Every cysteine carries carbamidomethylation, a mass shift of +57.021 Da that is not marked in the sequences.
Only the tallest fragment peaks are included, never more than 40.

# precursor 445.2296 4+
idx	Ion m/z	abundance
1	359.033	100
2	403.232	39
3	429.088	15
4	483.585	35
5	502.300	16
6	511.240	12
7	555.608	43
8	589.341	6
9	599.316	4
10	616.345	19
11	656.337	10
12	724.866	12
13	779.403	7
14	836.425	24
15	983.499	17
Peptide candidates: {"ISEHAEKFGYNVVER": "confident, 99%"}
Modifications: none; Formula: C79H120N22O25; Calculated mass: 1776.8795 Da; Mass error: +5.5 ppm; Intensity explained: 63%; Order not fixed by the main ion series: S2-E3, A5-K7, V13-R15
Interpreted peaks: y3 = 403.232; y12^3 = 483.585; y4 = 502.300; y14^3 = 555.608; y5-NH3 = 599.316; y5 = 616.345; y11^2 = 656.337; y12^2 = 724.866; y6 = 779.403; y7 = 836.425; y8 = 983.499

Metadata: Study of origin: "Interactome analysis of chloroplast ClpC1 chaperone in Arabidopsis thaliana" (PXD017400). This one is from Arabidopsis thaliana. The sample: material: rosette leaf, StrepTactin affinity eluate. Proteins were proteolysed with trypsin. Instrument = Q Exactive.